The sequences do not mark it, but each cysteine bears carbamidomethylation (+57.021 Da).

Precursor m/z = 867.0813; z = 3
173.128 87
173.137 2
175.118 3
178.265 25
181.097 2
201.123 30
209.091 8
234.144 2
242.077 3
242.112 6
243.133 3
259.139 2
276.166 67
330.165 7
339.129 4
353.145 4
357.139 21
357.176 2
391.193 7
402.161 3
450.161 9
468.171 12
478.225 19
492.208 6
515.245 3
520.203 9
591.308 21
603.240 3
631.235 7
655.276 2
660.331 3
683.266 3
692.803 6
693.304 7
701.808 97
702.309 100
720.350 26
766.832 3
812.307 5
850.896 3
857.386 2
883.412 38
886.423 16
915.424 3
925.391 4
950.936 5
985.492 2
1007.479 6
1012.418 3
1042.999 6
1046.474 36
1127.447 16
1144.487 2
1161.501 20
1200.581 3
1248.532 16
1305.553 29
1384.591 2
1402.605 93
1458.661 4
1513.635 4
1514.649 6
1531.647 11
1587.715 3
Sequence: ASNELALAELEEEEGKPEGPANSSK
Confidence: 90%
Chemical formula: C108H175N29O45 | Monoisotopic mass: 2598.2297 Da | Precursor error: -2.9 ppm | Backbone bonds with an ion: 12 of 24 | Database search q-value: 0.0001 | Protein match: Ras-related protein Rab-15 (RAB15, A0A2I3LSL5) | Observed mass: 2598.222 Da
Peak assignments: y2 234.14; b4 402.16; b5 515.25; y7 660.33; y16^2 850.90; y9 886.42; y17^2 915.42; y18^2 950.94; y19^2 1007.48; y20^2 1043.00; y12 1200.58; y14 1458.66; y15 1587.72
Likely interfering peptide: SIEPGSDYYELSDTR (2+), giving y1 175.12; b2 201.12; y2 276.17; b3 330.17; y3 391.19; y4 478.23; y5 591.31; y6 720.35; y7 883.41; b9 1012.42; y8 1046.47; y9 1161.50; y10 1248.53; y11 1305.55; y12 1402.61; y13 1531.65

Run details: The sample: organism: Papio (baboon). Enzyme used for proteolysis: trypsin. MS/MS on Orbitrap Fusion Lumos, fragmentation by HCD.